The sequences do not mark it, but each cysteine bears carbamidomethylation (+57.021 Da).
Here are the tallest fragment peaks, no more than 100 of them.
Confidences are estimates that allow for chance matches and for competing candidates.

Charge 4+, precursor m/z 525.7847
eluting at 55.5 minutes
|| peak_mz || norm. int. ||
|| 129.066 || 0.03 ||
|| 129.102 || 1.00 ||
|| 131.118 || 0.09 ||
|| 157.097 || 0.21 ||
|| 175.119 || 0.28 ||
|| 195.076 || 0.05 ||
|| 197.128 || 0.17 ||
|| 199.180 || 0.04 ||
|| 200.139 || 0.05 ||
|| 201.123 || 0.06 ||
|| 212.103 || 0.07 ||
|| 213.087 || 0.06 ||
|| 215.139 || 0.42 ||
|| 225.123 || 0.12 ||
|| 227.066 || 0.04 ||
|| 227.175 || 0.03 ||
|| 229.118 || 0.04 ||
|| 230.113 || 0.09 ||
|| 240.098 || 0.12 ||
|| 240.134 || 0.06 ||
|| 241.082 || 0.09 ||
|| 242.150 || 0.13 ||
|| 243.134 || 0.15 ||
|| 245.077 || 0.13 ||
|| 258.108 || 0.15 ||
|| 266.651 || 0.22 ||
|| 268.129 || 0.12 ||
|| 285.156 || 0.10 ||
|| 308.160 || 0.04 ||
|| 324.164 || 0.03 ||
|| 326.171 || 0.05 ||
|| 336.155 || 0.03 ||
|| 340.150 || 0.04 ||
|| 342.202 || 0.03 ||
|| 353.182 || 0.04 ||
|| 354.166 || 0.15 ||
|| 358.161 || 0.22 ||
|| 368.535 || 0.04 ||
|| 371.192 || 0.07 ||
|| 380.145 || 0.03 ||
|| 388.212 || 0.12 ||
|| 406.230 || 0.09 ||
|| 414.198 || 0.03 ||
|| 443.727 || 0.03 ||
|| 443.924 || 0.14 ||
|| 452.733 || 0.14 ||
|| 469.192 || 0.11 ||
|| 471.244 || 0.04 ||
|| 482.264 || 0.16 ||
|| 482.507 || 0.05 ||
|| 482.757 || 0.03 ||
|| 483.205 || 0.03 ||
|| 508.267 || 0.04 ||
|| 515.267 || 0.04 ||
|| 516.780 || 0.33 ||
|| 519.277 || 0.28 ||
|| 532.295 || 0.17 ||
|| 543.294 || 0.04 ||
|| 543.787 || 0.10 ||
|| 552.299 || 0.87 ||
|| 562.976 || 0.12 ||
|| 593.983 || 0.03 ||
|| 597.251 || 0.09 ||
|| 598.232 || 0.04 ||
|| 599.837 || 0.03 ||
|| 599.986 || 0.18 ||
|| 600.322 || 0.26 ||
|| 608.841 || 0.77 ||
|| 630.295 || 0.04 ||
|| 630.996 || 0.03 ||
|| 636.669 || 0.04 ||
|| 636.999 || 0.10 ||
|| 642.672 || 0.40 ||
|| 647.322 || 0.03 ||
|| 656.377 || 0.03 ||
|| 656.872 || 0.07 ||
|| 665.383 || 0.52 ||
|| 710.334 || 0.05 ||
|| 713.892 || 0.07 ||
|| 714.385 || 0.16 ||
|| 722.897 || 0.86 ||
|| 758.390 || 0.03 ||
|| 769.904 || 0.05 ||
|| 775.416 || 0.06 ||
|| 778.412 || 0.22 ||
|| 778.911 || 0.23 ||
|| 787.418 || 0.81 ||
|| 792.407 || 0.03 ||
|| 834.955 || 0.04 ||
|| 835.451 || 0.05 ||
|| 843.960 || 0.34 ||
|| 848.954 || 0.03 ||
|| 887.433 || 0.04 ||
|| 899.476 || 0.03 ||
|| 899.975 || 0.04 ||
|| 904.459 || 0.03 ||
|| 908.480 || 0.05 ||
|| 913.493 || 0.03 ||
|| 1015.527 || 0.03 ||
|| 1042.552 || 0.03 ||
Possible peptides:
1) [+43.0058]-IQELEDLLAKEKDNSRR - 90%
Matched intensity: 83%
Backbone bonds with an ion: 14 of 16
Source protein: Lamin-B1 (LMNB1, P20700)
Residues: 321-337
Measured neutral mass: 2099.110 Da
Residues the ladder does not order: N14-R16
Fragment annotation:
  129.102 a1
  157.097 b1
  175.119 y1
  199.180 LL-CO internal
  200.139 AK internal
  201.123 DL-CO internal
  215.139 EL-CO internal
  225.123 EL-H2O internal
  227.066 ED-H2O internal
  227.175 LL internal
  229.118 DL internal
  230.113 QE-CO internal
  240.098 QE-H2O internal
  243.134 EL internal
  245.077 ED internal
  258.108 QE internal
  266.651 y4^2+
  268.129 b2-NH3
  285.156 b2
  324.164 y5^2+
  340.150 LED-H2O internal
  342.202 DLL internal
  353.182 QEL-H2O internal
  358.161 LED internal
  368.535 y9^3+
  371.192 QEL internal
  388.212 y6^2+
  406.230 y10^3+
  414.198 b3
  443.727 y7-H2O^2+
  443.924 y11^3+
  452.733 y7^2+
  471.244 LEDL internal
  482.264 y12^3+
  508.267 y8-NH3^2+
  515.267 y4-NH3
  516.780 y8^2+
  532.295 y4
  543.294 y9-H2O^2+
  543.787 y9-NH3^2+
  552.299 y9^2+
  562.976 y14^3+
  599.837 y10-H2O^2+
  600.322 y10-NH3^2+
  608.841 y10^2+
  630.295 y5-NH3
  642.672 b16^3+
  647.322 y5
  656.377 y11-H2O^2+
  656.872 y11-NH3^2+
  665.383 y11^2+
  713.892 y12-H2O^2+
  714.385 y12-NH3^2+
  722.897 y12^2+
  758.390 y6-NH3
  775.416 y6
  778.412 y13-H2O^2+
  778.911 y13-NH3^2+
  787.418 y13^2+
  834.955 y14-H2O^2+
  835.451 y14-NH3^2+
  843.960 y14^2+
  887.433 y7-NH3
  899.476 y15-H2O^2+
  899.975 y15-NH3^2+
  904.459 y7
  908.480 y15^2+
  1015.527 y8-NH3

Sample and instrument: The sample was sourced from Homo sapiens. Conditions of this sample: clinical group: histologically normal; time: fetal; material: heart; extract: basic reversed-phase peptide fractionation; method: basic reversed-phase fractionation, LTQ Orbitrap Elite; fraction: 04. Proteins were proteolysed with trypsin. These are HCD spectra.